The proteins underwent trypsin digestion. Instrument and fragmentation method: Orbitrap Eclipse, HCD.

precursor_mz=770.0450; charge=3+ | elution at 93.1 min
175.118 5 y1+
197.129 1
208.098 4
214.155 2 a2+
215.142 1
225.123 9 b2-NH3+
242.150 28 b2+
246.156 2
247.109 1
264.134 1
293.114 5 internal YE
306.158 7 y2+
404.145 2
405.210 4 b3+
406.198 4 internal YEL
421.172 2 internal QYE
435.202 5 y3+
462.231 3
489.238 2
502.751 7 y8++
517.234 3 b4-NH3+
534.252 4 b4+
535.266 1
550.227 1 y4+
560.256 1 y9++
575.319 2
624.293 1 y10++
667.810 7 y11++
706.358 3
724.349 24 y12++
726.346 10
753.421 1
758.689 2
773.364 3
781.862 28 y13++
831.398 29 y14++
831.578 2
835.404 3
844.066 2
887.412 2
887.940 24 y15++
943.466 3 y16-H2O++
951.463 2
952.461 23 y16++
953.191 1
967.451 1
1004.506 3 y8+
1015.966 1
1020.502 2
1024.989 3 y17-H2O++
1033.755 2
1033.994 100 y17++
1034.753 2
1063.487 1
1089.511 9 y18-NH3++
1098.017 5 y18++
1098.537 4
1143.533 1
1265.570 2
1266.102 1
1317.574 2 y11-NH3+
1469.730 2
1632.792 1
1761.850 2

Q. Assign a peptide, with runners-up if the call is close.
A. IQYELVDISQDNALRDEMR, probability 99%

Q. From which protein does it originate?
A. SH3 domain-binding glutamic acid-rich-like protein (Sh3bgrl3, G3I3D5), residues 33 to 51.

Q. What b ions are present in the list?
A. b2, b3 and b4.

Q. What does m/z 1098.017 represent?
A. The annotation at m/z 1098.017 is y18++, which stands for the last 18 residues (QYELVDISQDNALRDEMR), charge 2+.